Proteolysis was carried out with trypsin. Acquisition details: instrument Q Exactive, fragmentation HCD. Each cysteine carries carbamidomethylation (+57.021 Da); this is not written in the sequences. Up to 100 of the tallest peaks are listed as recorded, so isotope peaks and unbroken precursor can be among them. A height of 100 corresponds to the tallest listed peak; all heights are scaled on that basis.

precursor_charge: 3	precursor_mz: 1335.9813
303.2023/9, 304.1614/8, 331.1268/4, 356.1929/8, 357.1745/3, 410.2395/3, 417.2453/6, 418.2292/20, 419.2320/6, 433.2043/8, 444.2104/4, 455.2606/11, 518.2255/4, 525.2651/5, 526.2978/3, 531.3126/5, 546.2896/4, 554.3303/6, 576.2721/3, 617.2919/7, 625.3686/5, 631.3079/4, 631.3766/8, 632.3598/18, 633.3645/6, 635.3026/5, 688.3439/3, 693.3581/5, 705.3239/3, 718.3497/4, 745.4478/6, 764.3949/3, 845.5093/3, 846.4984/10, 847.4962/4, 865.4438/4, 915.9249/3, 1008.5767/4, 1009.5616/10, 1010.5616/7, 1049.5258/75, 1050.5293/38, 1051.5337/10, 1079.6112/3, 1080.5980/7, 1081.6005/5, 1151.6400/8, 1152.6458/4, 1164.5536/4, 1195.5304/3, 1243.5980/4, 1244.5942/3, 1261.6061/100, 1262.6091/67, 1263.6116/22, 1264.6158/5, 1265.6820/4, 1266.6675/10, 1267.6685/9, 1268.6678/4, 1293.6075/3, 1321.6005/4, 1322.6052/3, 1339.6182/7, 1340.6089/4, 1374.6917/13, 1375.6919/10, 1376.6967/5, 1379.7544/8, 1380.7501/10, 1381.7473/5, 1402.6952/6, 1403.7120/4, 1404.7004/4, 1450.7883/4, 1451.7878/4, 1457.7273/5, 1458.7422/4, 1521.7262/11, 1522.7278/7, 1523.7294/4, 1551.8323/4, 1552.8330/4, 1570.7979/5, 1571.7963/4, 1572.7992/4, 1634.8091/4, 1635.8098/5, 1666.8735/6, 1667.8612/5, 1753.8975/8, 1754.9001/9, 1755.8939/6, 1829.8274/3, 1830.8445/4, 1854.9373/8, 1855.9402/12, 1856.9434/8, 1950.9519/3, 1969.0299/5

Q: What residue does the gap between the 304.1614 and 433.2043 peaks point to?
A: Gap: 129.0429 | Match: glutamate (E) | Residue mass: 129.0426

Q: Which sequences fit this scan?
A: TFTEGVGFDASNLGYGNVVQSDLLM[+15.9949]IPDPSTAFIEER
P(correct): 99%

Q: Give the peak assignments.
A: 1261.6061 -> y11 | 1049.5258 -> y9 | 1262.6091 -> y11+i | 1050.5293 -> y9+i | 1263.6116 -> y11+2i | 1374.6917 -> y12 | 1521.7262 -> y13 | 1375.6919 -> y12+i | 1051.5337 -> y9+2i | 304.1614 -> y2 | 433.2043 -> y3 | 1522.7278 -> y13+i | 617.2919 -> b6-H2O | 1339.6182 -> b13 | 1264.6158 -> y11+3i | 693.3581 -> y5 | 635.3026 -> b6 | 1635.8098 -> y14+i | 525.2651 -> y9²⁺ | 1457.7273 -> y13-CH4SO | 1376.6967 -> y12+2i | 865.4438 -> y7 | 1164.5536 -> y10 | 546.2896 -> y4 | 331.1268 -> internal-QSD | 1243.5980 -> y11-H2O | 1634.8091 -> y14 | 518.2255 -> b5-H2O | 1830.8445 -> b18+i | 1321.6005 -> b13-H2O | 1458.7422 -> y13-CH4SO+i | 444.2104 -> internal-QSDL | 631.3079 -> y11²⁺ | 1523.7294 -> y13+2i | 1322.6052 -> b13-H2O+i | 764.3949 -> y6 | 1244.5942 -> y11-H2O+i | 357.1745 -> internal-PSTA | 1829.8274 -> b18